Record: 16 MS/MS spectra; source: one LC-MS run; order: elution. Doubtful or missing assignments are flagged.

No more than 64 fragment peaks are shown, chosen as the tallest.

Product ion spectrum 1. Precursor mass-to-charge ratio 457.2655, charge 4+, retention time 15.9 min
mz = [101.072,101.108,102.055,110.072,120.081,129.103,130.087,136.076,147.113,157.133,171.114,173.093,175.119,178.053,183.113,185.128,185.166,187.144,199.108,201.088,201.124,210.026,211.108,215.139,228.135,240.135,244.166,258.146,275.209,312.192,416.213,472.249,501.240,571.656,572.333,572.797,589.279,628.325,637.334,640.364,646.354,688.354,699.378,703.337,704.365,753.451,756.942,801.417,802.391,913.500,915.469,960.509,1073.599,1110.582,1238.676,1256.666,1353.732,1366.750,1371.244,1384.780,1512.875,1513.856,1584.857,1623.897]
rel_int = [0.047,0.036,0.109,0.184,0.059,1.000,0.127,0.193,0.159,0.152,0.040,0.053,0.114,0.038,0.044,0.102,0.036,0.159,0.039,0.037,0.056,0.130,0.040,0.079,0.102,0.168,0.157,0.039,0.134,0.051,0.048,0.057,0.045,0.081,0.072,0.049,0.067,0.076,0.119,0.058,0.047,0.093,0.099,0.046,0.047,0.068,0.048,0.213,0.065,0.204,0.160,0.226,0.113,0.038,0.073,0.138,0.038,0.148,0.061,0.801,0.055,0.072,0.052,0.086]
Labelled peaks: no assignments
Leading candidate: no reliable match

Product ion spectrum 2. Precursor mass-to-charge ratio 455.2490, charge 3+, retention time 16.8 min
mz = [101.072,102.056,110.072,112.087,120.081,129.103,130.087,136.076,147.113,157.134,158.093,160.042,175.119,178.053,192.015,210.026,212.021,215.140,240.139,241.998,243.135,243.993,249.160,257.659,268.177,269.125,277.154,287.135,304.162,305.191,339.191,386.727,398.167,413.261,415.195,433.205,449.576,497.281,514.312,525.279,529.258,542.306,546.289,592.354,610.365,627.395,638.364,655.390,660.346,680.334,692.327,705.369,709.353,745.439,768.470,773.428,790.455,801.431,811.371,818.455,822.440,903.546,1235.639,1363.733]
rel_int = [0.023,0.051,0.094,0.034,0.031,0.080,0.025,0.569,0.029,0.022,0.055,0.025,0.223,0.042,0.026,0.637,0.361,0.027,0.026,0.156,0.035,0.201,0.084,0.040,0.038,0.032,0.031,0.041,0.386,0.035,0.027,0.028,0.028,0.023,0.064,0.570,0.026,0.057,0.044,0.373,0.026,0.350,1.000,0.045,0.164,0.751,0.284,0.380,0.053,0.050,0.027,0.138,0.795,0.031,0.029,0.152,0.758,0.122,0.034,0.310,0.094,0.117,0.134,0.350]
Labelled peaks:
  175.12 y1
  304.16 y2
  433.21 y3
  546.29 y4
  709.35 y5
  822.44 y6
  1235.64 y9
  413.26 b3
  542.31 b4
  655.39 b5
  818.46 b6
  158.09 y1-NH3
  287.14 y2-NH3
  415.20 y3-H2O
  529.26 y4-NH3
  692.33 y5-NH3
  268.18 b2-NH3
  525.28 b4-NH3
  638.36 b5-NH3
  801.43 b6-NH3
  514.31 a4
  627.40 a5
  790.46 a6
  449.58 p-NH3³⁺
  1363.73 p
  215.14 int(EL-CO)
  243.14 int(EL)
  249.16 int(LY-CO)
  277.15 int(LY)
  101.07 Q immonium
  102.06 E immonium
  112.09 R-NH3 immonium
  136.08 Y immonium
Leading candidate: KRQELYLEER
How sure: very strong, 99%
Elemental formula: C59H98N18O19 | Monoisotopic mass: 1362.7256 Da | Backbone bonds with an ion: 8 of 9 | From protein: Uncharacterized protein (ACA1_142840, L8HBI7)

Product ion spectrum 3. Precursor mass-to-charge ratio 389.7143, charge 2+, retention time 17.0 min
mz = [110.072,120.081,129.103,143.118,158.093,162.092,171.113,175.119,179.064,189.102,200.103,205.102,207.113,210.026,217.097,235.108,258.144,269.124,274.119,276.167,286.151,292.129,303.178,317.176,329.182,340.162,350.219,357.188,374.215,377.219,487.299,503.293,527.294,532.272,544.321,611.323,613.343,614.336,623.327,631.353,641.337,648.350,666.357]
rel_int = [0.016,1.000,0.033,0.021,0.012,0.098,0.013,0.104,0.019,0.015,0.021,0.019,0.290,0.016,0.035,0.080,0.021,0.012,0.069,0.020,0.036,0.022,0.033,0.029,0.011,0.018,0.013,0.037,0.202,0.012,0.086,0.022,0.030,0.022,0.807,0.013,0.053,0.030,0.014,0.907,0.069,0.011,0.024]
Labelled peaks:
  175.12 y1
  303.18 y2
  374.22 y3
  487.30 y4
  544.32 y5
  631.35 y6
  235.11 b2
  292.13 b3
  158.09 y1-NH3
  286.15 y2-NH3
  357.19 y3-NH3
  527.29 y5-NH3
  613.34 y6-H2O
  217.10 b2-H2O
  274.12 b3-H2O
  207.11 a2
  143.12 int(GL-CO)
  171.11 int(GL)
  200.10 int(AQ)
  258.14 int(SGL)
  329.18 int(SGLA)
  120.08 F immonium
Leading candidate: FSGLAQR
How sure: very strong, 99%
Elemental formula: C34H55N11O10 | Monoisotopic mass: 777.4133 Da | Backbone bonds with an ion: 6 of 6 | From protein: Ribosomal L28e protein family (ACA1_236480, L8H1F3)

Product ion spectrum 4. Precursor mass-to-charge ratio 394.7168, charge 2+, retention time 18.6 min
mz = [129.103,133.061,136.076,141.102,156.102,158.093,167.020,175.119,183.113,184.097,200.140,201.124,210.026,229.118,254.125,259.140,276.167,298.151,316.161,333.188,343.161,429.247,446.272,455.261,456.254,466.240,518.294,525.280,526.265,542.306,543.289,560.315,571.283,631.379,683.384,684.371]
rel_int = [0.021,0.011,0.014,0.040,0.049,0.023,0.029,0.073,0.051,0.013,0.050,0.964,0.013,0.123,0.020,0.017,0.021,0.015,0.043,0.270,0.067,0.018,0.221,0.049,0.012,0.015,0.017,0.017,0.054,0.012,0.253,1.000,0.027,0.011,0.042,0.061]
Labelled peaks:
  175.12 y1
  276.17 y2
  333.19 y3
  446.27 y4
  560.32 y5
  229.12 b2
  343.16 b3
  158.09 y1-NH3
  259.14 y2-NH3
  316.16 y3-NH3
  429.25 y4-NH3
  542.31 y5-H2O
  543.29 y5-NH3
  201.12 a2
Leading candidate: DINLGTR
How sure: very strong, 99%
Elemental formula: C32H57N11O12 | Monoisotopic mass: 787.4188 Da | Backbone bonds with an ion: 5 of 6 | From protein: Hsp20/alpha crystallin superfamily protein (ACA1_209250, L8GZP5)

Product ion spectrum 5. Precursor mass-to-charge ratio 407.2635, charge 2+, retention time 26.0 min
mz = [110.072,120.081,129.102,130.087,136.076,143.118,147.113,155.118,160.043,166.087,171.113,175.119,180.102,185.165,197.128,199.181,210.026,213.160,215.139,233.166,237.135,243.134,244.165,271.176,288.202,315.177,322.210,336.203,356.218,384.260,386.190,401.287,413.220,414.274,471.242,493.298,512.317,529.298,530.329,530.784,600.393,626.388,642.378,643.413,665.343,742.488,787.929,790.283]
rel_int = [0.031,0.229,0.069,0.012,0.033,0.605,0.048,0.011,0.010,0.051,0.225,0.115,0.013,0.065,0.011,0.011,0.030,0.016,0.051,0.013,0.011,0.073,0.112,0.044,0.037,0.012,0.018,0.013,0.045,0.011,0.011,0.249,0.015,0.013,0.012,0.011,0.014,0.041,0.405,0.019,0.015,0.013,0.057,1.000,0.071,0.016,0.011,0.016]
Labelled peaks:
  175.12 y1
  288.20 y2
  401.29 y3
  530.33 y4
  643.41 y5
  322.21 y5²⁺
  742.49 y6
  171.11 b2
  271.18 y2-NH3
  384.26 y3-NH3
  512.32 y4-H2O
  626.39 y5-NH3
  143.12 a2
  185.17 int(VL-CO)
  213.16 int(VL)
  215.14 int(LE-CO)
  243.13 int(LE)
  356.22 int(LEI)
Leading candidate: AVLEIIR
How sure: very strong, 99%
Elemental formula: C37H68N10O10 | Monoisotopic mass: 812.5120 Da | Backbone bonds with an ion: 6 of 6

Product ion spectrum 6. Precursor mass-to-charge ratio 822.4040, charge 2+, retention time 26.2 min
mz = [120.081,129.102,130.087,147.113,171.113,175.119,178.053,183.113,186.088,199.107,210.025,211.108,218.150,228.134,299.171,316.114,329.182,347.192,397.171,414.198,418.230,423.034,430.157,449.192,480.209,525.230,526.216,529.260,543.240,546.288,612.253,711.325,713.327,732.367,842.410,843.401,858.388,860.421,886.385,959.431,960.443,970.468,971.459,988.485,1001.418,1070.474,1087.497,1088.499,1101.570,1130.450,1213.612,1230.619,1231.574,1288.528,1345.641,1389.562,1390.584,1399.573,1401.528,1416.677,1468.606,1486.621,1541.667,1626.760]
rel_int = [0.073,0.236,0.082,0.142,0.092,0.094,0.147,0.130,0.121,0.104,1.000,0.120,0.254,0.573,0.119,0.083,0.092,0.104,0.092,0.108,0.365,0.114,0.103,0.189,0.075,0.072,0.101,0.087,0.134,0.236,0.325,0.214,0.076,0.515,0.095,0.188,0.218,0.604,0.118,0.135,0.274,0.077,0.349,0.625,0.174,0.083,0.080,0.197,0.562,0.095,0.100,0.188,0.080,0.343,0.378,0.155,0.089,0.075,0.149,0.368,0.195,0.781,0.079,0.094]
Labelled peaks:
  147.11 y1
  218.15 y2
  347.19 y3
  418.23 y4
  546.29 y5
  732.37 y6
  860.42 y7
  988.49 y8
  1101.57 y9
  1230.62 y10
  1345.64 y11
  1416.68 y12
  228.13 b2
  299.17 b3
  414.20 b4
  543.24 b5
  129.10 y1-H2O
  130.09 y1-NH3
  329.18 y3-H2O
  529.26 y5-NH3
  842.41 y7-H2O
  843.40 y7-NH3
  970.47 y8-H2O
  971.46 y8-NH3
  211.11 b2-NH3
  397.17 b4-NH3
  525.23 b5-H2O
  526.22 b5-NH3
  186.09 int(NA)
  316.11 int(ADE)
  430.16 int(NADE)
Leading candidate: LNADELQQWQAEAK
How sure: very strong, 99%
Elemental formula: C71H110N20O25 | Monoisotopic mass: 1642.7951 Da | Backbone bonds with an ion: 12 of 13 | From protein: Phosphoribosyltransferase domain-containing protein (ACA1_183300, L8HAD1)

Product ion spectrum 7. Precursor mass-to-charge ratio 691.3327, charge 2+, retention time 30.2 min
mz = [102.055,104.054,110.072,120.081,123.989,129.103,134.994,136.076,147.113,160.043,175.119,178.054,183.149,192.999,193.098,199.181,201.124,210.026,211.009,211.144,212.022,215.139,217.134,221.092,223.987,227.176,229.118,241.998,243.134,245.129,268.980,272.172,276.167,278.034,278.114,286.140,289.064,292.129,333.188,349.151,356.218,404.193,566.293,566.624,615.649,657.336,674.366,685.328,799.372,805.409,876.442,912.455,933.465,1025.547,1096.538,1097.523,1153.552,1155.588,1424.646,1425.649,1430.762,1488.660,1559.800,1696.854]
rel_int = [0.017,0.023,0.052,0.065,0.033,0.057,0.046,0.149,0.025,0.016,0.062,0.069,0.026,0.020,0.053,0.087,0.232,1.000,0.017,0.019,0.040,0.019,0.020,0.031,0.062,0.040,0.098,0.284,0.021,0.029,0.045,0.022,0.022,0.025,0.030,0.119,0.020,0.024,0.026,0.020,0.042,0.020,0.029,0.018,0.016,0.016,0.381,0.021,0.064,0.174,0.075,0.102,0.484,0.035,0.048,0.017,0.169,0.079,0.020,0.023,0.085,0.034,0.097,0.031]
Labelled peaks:
  175.12 y1
  276.17 y2
  333.19 y3
  674.37 y6
  805.41 y7
  876.44 y8
  933.47 y9
  1096.54 y10
  1153.55 y11
  229.12 b2
  286.14 b3
  657.34 y6-NH3
  201.12 a2
  183.15 int(PL-CO)
  193.10 int(GY-CO)
  211.14 int(PL)
  221.09 int(GY)
  278.11 int(GYG)
  292.13 int(YGA)
  349.15 int(GYGA)
  104.05 M immonium
  136.08 Y immonium
Leading candidate: DIGYGAMPLMGTR
How sure: very strong, 99%
Elemental formula: C59H96N16O18S2 | Monoisotopic mass: 1380.6530 Da | Backbone bonds with an ion: 9 of 12 | From protein: Hsp20/alpha crystallin superfamily protein (ACA1_209250, L8GZP5)

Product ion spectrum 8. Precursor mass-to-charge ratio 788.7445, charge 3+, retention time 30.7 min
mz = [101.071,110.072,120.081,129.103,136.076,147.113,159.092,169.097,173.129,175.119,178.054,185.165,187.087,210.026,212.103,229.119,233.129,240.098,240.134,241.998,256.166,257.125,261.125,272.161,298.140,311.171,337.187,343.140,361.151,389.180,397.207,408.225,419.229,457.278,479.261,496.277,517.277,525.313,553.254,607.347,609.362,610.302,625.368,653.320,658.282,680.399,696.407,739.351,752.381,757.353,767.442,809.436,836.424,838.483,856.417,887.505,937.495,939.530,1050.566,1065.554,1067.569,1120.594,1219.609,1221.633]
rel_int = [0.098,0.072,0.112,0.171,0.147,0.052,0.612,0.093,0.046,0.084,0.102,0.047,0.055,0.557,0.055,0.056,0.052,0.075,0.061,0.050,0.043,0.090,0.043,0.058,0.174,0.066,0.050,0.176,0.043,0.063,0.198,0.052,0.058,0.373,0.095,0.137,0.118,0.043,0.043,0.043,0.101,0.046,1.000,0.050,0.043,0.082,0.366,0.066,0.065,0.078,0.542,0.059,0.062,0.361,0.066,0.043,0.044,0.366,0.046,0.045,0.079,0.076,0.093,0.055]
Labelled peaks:
  147.11 y1
  457.28 y5
  625.37 y7
  696.41 y8
  767.44 y9
  838.48 y10
  939.53 y11
  361.15 b3
  658.28 b6
  757.35 b7
  856.42 b8
  129.10 y1-H2O
  272.16 y3-NH3
  1050.57 y12-NH3
  343.14 b3-H2O
  739.35 b7-H2O
  169.10 int(PA)
  229.12 int(EV)
  240.13 int(AAP)
  257.13 int(QQ)
  298.14 int(PAE)
  311.17 int(AAAP)
  337.19 int(APAP)
  397.21 int(PAEV)
  408.23 int(PAPAA)
  479.26 int(PAPAAA)
  496.28 int(PAEVV)
  609.36 int(PAEVVL)
  101.07 Q immonium
  159.09 W immonium
Leading candidate: SSWPAEVVLAEQQTAAAPAPAAAK
How sure: very strong, 99%
Elemental formula: C105H166N28O34 | Monoisotopic mass: 2363.2121 Da | Backbone bonds with an ion: 11 of 23 | From protein: EF1 guanine nucleotide exchange domain containing protein (ACA1_224300, L8GSZ9)

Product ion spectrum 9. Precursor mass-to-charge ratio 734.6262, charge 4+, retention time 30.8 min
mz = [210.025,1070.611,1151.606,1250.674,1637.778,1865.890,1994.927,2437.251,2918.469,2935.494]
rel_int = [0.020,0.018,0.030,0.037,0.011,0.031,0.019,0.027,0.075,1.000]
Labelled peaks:
  1070.61 y8
  2437.25 y19
  1637.78 b13
  1865.89 b15
  1994.93 b16
  2935.49 p
Leading candidate: NLRDWNRVEENPNIDELTLWRPR
How sure: weak, 60%

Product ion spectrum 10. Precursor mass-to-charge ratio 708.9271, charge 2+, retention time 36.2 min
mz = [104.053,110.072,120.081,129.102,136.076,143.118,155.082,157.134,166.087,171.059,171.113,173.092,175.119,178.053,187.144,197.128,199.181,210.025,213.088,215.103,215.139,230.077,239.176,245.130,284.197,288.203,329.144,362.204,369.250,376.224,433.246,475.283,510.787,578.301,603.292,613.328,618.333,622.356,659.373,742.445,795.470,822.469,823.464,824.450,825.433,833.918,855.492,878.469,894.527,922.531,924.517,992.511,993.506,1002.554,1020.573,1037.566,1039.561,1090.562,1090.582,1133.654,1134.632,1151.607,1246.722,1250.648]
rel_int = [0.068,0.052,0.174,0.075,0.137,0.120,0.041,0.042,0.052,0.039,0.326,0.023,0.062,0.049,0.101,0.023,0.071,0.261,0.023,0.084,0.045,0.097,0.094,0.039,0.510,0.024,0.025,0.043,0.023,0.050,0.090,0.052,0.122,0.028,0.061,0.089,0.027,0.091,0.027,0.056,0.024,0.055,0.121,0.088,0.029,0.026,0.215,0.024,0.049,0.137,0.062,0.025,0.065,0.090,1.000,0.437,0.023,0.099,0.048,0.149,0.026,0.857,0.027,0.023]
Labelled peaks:
  362.20 y3
  475.28 y4
  622.36 y5
  822.47 y7
  1020.57 y9
  510.79 y9²⁺
  1133.65 y10
  171.11 b2
  284.20 b3
  129.10 y1-H2O
  1002.55 y9-H2O
  143.12 a2
  659.37 int(PTSIFL)
  120.08 F immonium
Leading candidate: AVILPTSIFLTNK
How sure: very strong, 99%
Elemental formula: C67H113N15O18 | Monoisotopic mass: 1415.8388 Da | Backbone bonds with an ion: 7 of 12 | From protein: Protein arginine Nmethyltransferase (ACA1_263190, L8H144)

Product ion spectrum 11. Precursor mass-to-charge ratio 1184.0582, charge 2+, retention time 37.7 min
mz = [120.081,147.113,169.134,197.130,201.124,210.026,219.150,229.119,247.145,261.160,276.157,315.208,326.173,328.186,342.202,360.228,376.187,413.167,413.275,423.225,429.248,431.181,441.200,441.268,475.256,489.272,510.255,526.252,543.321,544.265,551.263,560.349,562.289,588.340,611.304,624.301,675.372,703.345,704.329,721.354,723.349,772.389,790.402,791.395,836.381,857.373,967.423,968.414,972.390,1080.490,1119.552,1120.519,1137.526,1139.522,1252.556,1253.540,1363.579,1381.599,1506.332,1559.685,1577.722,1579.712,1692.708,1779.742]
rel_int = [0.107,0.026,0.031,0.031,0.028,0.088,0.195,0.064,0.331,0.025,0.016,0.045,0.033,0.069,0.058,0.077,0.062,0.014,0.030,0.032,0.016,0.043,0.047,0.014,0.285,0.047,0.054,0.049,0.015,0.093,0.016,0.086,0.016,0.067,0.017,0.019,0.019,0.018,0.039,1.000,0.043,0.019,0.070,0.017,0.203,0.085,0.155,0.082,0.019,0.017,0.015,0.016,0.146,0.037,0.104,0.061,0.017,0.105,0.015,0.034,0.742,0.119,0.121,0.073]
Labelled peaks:
  147.11 y1
  276.16 y2
  423.23 y3
  510.26 y4
  624.30 y5
  721.35 y6
  836.38 y7
  967.42 y8
  1137.53 y10
  1252.56 y11
  1381.60 y12
  1577.72 y14
  247.15 b2
  360.23 b3
  475.26 b4
  588.34 b5
  675.37 b6
  790.40 b7
  703.35 y6-H2O
  704.33 y6-NH3
  1363.58 y12-H2O
  772.39 b7-H2O
  219.15 a2
  560.35 a5
  169.13 int(PV-CO)
  197.13 int(PV)
  201.12 int(LS)
  229.12 int(LD)
  326.17 int(PVE)
  328.19 int(VLD)
  342.20 int(LDL)
  431.18 int(DLSD)
  441.20 int(DPVE)
  611.30 int(PVEDGI)
  120.08 F immonium
Leading candidate: FVLDLSDPVEDGIMDPNSFEK
How sure: very strong, 99%
Elemental formula: C105H159N23O37S | Monoisotopic mass: 2366.0988 Da | Backbone bonds with an ion: 17 of 20 | From protein: Large ribosomal subunit protein eL22 (ACA1_361020, L8HF78)

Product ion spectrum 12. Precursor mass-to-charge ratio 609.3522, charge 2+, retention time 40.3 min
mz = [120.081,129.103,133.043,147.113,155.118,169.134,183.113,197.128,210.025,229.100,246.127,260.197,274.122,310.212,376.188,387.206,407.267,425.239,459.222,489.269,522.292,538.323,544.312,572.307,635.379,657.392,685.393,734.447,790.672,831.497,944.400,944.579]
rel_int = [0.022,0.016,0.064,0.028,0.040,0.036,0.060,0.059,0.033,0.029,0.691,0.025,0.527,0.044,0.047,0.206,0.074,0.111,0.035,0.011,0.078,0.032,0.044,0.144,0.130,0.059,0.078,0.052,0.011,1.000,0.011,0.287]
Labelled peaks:
  147.11 y1
  260.20 y2
  407.27 y3
  522.29 y4
  635.38 y5
  734.45 y6
  831.50 y7
  944.58 y8
  274.12 b2
  387.21 b3
  129.10 y1-H2O
  133.04 a1
  246.13 a2
  169.13 int(PV-CO)
  197.13 int(PV)
  310.21 int(LPV)
  376.19 int(IDF)
  425.24 int(PVID)
  489.27 int(IDFL)
  572.31 int(PVIDF)
  685.39 int(PVIDFL)
  120.08 F immonium
Leading candidate: C(cam)LLPVIDFLK
How sure: very strong, 99%
Elemental formula: C58H96N12O14S | Monoisotopic mass: 1216.6890 Da | Backbone bonds with an ion: 8 of 9 | From protein: CBS domain containing protein (ACA1_031540, L8GSM4)

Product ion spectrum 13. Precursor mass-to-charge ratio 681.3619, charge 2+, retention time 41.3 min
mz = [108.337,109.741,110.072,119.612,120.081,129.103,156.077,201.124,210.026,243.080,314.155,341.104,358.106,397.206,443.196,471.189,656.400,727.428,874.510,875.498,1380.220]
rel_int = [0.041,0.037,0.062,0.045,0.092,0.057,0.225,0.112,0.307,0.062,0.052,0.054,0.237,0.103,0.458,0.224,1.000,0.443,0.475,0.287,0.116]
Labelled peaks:
  656.40 y6
  727.43 y7
  874.51 y8
  129.10 y1-H2O
  397.21 int(PGEL)
  120.08 F immonium
Leading candidate: C(cam)VDIFAPGELIK
How sure: strong, 90%
Elemental formula: C62H100N14O18S | Monoisotopic mass: 1360.7061 Da | Backbone bonds with an ion: 3 of 11 | From protein: Encystationmediating serine proteinase (ACA1_321400, L8HJU9)

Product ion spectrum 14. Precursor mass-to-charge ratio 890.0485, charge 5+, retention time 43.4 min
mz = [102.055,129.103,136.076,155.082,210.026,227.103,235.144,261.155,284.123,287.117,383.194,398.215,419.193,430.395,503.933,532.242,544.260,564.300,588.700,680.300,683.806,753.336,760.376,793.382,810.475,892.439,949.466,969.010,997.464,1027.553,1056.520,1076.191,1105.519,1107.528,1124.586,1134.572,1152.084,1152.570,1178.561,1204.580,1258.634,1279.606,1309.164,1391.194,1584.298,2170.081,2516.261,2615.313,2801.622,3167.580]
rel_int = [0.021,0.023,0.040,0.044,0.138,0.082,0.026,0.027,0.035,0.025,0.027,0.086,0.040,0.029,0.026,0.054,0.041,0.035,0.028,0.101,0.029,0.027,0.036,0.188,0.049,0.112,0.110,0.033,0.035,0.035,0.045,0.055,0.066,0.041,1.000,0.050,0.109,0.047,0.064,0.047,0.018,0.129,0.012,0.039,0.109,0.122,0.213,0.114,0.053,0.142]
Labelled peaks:
  261.16 y2
  398.22 y3
  810.48 y7
  1027.55 y9
  1124.59 y10
  969.01 y17²⁺
  2516.26 y22
  1258.63 y22²⁺
  2615.31 y23
  3167.58 y27
  1584.30 y27²⁺
  1056.52 y27³⁺
  680.30 b6
  793.38 b7
  892.44 b8
  949.47 b9
  1279.61 b13
  129.10 y1-H2O
  1105.52 b11-H2O
  1204.58 b12-H2O
  155.08 int(GP)
  227.10 int(PE)
  284.12 int(GPE)
  383.19 int(VGPE)
  102.06 E immonium
  136.08 Y immonium
Leading candidate: IDENHAIVGSSVGPEYYVTIMSFVDKDLLEPGC(cam)SVLLHNK
How sure: strong, 90%
Elemental formula: C198H309N49O63S2 | Monoisotopic mass: 4445.1923 Da | Backbone bonds with an ion: 13 of 39 | From protein: 26S proteasome AAAATPase subunit RPT2a, putative (ACA1_365720, L8GLT4)

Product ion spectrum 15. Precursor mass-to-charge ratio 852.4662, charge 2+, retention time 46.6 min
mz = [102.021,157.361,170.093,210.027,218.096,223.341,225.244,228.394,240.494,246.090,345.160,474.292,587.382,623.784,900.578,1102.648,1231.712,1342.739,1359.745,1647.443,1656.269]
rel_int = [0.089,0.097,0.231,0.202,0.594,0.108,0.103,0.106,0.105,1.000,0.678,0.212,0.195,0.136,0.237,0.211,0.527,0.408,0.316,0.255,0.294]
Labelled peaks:
  474.29 y4
  587.38 y5
  900.58 y8
  1231.71 y11
  246.09 b2
  345.16 b3
  1342.74 y12-NH3
  218.10 a2
Leading candidate: NMVQETTSLLLDVLK
How sure: strong, 90%
Elemental formula: C74H130N18O25S | Monoisotopic mass: 1702.9175 Da | Backbone bonds with an ion: 6 of 14 | From protein: Clathrin heavy chain (ACA1_167070, L8H0U7)

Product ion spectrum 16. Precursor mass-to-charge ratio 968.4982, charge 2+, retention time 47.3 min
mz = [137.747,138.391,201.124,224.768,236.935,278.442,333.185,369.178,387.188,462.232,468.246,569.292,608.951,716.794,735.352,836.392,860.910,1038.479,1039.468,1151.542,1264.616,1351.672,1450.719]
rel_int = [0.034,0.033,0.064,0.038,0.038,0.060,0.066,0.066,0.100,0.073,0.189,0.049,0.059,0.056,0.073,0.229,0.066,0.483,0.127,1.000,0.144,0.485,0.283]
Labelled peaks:
  333.19 y3
  462.23 y4
  735.35 y7
  836.39 y8
  1038.48 y10
  1151.54 y11
  1264.62 y12
  1351.67 y13
  1450.72 y14
  201.12 b2
  387.19 b4
  369.18 b4-H2O
  468.25 b5-H2O
Leading candidate: SLADVVSILAMTMAAEGTR
How sure: very strong, 99%
Elemental formula: C81H142N22O28S2 | Monoisotopic mass: 1934.9805 Da | Backbone bonds with an ion: 11 of 18 | From protein: Proteasome/cyclosome repeat containing protein (ACA1_105760, L8GMH4)

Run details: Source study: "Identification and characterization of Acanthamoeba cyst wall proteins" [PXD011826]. Source species: Acanthamoeba castellanii str. Neff. Cysts bead-beaten, cyst walls purified on Percoll gradient and membrane filtration, reduced, alkylated, trypsin or chymotrypsin digestion; C18 nanoUPLC, 2-40% ACN gradient 40 or 90 min, Q Exactive or Q Exactive HF, data-dependent. Sample conditions: strain: Neff; material: purified mature cyst walls. Digestion was done with trypsin.